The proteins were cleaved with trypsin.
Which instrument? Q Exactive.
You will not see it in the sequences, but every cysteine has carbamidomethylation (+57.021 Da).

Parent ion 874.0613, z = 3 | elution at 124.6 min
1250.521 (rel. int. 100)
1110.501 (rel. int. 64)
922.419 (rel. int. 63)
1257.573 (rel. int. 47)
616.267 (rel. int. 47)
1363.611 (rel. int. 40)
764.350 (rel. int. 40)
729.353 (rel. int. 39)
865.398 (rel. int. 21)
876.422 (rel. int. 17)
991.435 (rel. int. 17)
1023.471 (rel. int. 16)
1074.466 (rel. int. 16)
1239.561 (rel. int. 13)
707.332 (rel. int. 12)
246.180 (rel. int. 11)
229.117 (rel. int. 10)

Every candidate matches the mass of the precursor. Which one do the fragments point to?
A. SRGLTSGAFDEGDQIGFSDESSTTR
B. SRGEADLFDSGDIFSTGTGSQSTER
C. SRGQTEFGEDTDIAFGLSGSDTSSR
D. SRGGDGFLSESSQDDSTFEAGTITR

B, i.e. SRGEADLFDSGDIFSTGTGSQSTER. Matched fragment ions of the b and y series: 0 for A, 13 for B, 0 for C and 1 for D.

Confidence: confident, 99%
Annotation:
229.117: int DL
616.267: b6
707.332: y6
729.353: b7
764.350: y7
865.398: y8
876.422: b8
922.419: y9
991.435: b9
1023.471: y10
1110.501: y11
1239.561: y12-H2O
1250.521: b12
1257.573: y12
1363.611: b13